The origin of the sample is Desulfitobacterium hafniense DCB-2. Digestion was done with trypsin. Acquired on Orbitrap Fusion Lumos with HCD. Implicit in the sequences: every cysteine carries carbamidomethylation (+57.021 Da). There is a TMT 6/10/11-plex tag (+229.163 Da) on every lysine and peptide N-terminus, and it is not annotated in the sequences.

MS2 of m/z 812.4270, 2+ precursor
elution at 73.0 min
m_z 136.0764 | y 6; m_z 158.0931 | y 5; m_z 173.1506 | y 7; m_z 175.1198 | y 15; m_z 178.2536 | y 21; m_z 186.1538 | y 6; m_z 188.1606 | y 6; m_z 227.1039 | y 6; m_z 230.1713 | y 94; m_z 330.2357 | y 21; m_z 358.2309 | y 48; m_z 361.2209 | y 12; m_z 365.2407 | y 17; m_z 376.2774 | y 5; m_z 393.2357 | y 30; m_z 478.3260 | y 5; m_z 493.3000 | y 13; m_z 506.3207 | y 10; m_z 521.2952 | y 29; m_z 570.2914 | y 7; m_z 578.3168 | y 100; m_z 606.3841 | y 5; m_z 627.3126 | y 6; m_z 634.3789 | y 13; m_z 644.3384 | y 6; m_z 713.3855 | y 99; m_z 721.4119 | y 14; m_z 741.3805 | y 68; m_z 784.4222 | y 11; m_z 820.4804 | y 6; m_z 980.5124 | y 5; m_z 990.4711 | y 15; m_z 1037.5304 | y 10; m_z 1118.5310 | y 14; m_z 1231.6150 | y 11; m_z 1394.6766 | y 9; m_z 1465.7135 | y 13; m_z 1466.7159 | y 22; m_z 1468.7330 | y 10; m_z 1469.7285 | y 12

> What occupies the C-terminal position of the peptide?
Arginine, i.e. R.

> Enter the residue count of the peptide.
Peptide length = 12 residues.

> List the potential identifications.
{"YIQSVCGPESVR": "99%"}

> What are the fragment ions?
136.0764 imm. Y
158.0931 y1-NH3
175.1198 y1
230.1713 cleaved tag
361.2209 y3
365.2407 a1
393.2357 b1
478.3260 a2
506.3207 b2
570.2914 y5-NH3
606.3841 a3
627.3126 y6-NH3
634.3789 b3
644.3384 y6
721.4119 b4
820.4804 b5
980.5124 b6
990.4711 y9
1037.5304 b7
1118.5310 y10
1231.6150 y11

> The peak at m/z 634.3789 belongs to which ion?
Identity of m/z 634.3789: b3 - the first 3 residues (YIQ), charge 1+.